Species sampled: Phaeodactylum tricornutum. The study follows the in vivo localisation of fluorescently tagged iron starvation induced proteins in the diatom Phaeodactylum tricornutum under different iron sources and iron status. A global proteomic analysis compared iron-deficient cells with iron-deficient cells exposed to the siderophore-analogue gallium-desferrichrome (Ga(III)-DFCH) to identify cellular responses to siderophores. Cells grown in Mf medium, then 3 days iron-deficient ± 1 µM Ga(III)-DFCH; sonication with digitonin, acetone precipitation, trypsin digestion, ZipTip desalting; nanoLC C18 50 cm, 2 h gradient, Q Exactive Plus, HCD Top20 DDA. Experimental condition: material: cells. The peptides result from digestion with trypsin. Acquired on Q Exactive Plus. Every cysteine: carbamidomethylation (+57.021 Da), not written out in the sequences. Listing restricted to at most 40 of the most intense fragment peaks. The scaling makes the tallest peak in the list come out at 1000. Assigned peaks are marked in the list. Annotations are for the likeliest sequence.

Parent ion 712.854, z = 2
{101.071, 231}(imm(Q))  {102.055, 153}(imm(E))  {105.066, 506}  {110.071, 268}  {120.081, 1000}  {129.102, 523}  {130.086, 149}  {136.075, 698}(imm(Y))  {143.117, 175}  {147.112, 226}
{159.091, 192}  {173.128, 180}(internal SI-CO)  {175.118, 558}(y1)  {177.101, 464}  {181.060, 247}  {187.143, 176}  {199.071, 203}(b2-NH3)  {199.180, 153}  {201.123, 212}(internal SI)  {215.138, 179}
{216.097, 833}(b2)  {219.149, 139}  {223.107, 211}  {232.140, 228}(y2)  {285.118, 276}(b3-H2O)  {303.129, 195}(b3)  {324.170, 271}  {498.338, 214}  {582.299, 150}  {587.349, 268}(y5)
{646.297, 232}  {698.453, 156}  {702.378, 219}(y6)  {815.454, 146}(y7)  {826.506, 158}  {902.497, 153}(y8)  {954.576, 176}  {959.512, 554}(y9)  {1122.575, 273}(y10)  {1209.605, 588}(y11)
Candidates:
* SQSYGSIDELLGR, near certain
Modified residues: none | Monoisotopic mass: 1423.6943 Da | Matched intensity: 50% | Bonds covered: 9 of 12 | Taxon: Phaeodactylum tricornutum | Precursor neutral mass: 1423.693 Da